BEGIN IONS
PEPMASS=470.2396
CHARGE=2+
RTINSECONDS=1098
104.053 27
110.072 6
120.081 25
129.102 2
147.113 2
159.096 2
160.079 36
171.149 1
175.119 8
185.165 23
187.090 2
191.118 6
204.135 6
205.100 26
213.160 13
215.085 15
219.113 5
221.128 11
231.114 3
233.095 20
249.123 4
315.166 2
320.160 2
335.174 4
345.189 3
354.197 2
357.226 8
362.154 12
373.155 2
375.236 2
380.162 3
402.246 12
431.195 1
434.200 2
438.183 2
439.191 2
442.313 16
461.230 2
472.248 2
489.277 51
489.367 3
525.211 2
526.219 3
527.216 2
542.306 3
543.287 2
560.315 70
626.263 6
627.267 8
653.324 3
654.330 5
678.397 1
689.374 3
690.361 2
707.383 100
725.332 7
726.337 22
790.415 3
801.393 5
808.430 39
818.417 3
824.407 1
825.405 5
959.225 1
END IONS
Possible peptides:
* MTFASGAVR (near certain)
PTMs: none
Molecular formula: C40H66N12O12S
Monoisotopic mass: 938.4644 Da
Error: +0.3 ppm
Share of listed intensity explained: 69%
Cleavages seen: 6 of 8
From protein: 4-hydroxy-tetrahydrodipicolinate reductase (dapB, B2UMF1)
Organism: Akkermansia muciniphila
Observed mass: 938.465 Da
Stretches of unproven order: G6-V8
Peak annotations:
m/z 104.053: Imm-M
m/z 120.081: Imm-F
m/z 175.119: y1
m/z 191.118: int FA-CO
m/z 205.100: a2
m/z 215.085: b2-H2O
m/z 219.113: int FA
m/z 221.128: int TF-CO
m/z 231.114: int TF-H2O
m/z 233.095: b2
m/z 249.123: int TF
m/z 315.166: int SGAV
m/z 320.160: int TFA
m/z 345.189: y7-H2O²⁺
m/z 354.197: y7²⁺
m/z 362.154: b3-H2O
m/z 380.162: b3
m/z 402.246: y4
m/z 461.230: prec-H2O²⁺
m/z 472.248: y5-NH3
m/z 489.277: y5
m/z 542.306: y6-H2O
m/z 543.287: y6-NH3
m/z 560.315: y6
m/z 689.374: y7-H2O
m/z 690.361: y7-NH3
m/z 707.383: y7
m/z 790.415: y8-H2O
m/z 808.430: y8
Another precursor seems to contribute: IVVTSCMGK (2+), giving y1 147.113, y2 204.135, b2 213.160, y3 335.174, y4 438.183, y5 525.211, y6 626.263, y7 725.332

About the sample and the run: The sample originates from Akkermansia muciniphila ATCC BAA-835. Sample details: strain: MucT (ATCC BAA-835); material: cells; medium: basal medium; treatment: vehicle control; time: 21 h. The protease here was trypsin. Instrument: Orbitrap Exploris 480; fragmentation: HCD.